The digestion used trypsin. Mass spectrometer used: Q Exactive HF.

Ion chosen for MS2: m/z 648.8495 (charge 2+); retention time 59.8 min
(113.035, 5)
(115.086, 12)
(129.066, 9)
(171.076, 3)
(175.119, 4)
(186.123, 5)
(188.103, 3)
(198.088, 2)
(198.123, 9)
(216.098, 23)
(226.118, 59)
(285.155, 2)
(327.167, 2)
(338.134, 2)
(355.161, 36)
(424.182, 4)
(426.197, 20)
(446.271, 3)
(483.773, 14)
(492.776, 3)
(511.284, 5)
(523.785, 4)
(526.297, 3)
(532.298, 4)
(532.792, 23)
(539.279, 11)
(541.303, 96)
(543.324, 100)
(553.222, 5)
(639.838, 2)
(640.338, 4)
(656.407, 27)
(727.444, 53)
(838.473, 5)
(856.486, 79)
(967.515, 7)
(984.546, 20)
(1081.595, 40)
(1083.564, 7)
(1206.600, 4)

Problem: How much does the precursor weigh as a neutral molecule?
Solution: 1295.684 Da [(m/z − 1.00728) × 2].

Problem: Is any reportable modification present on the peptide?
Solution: No, there is none to report.

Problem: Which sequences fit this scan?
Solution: TNPQEALPGTIR
Conf.: 99%
Runners-up: none in contention

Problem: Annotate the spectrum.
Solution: 543.32 y5+, 541.30 y10++, 856.49 y8+, 226.12 internal PQ, 727.44 y7+, 1081.60 y10+, 355.16 internal PQE, 656.41 y6+, 532.79 y10-NH3++, 216.10 b2+, 426.20 internal PQEA, 984.55 y9+, 483.77 y9-H2O++, 539.28 internal PQEAL, 198.12 internal PQ-CO, 967.52 y9-NH3+, 838.47 y8-H2O+, 553.22 b5-NH3+, 532.30 y10-H2O++, 175.12 y1+, 640.34 precursor-NH3++, 424.18 b4-NH3+, 492.78 y9++, 446.27 y4+, 526.30 y5-NH3+, 188.10 a2+, 285.16 a3+, 198.09 b2-H2O+, 639.84 precursor-H2O++

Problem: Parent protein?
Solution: Nucleoside diphosphate kinase (ndk, A0ABM5LXW5), residues 91 to 102.